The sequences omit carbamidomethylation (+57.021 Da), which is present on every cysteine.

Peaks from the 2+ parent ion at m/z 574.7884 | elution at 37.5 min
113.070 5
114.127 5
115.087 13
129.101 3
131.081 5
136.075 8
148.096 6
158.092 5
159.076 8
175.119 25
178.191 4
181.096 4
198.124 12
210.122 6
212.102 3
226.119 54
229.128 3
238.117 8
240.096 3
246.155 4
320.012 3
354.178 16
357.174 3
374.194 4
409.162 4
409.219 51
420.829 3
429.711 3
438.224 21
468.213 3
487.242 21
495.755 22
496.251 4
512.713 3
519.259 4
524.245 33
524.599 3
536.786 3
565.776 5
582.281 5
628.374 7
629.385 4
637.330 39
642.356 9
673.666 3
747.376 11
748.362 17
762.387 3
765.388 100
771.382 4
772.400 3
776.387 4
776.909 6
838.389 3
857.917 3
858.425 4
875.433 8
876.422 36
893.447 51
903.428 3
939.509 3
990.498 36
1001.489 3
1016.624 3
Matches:
1) GTPQQIDYAR: confident, 99%
PTMs: none | Calculated monoisotopic mass: 1147.5622 Da | Share of listed intensity explained: 80% | Cleavages seen: 8 of 9 | Measured neutral mass: 1147.562 Da | Stretches of unproven order: G1-T2
Peak assignments: a2 131.081, imm Y 136.075, y1-NH3 158.092, b2 159.076, y1 175.119, internal-PQ-CO 198.124, internal-PQ 226.119, y2-NH3 229.128, b3-H2O 238.117, y2 246.155, internal-PQQ 354.178, internal-QID 357.174, y6-H2O 2+ 374.194, y3 409.219, y7-H2O 2+ 438.224, y8-NH3 2+ 487.242, y8 2+ 495.755, y4 524.245, p-H2O 2+ 565.776, y5 637.330, y6-H2O 747.376, y6-NH3 748.362, y6 765.388, y7-H2O 875.433, y7-NH3 876.422, y7 893.447, b8 903.428, y8 990.498

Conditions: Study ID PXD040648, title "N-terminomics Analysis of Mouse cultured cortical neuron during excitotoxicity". In terms of species, the sample is from Mus musculus. The sample: strain: C57BL/6; material: primary cortical neurons (embryonic, 7 days in vitro); medium: neurobasal medium with B27; extract: N-terminal peptide enrichment (TAILS); fraction: fraction 1. Protease for the digest: trypsin. Run on LTQ Orbitrap, fragmented with HCD.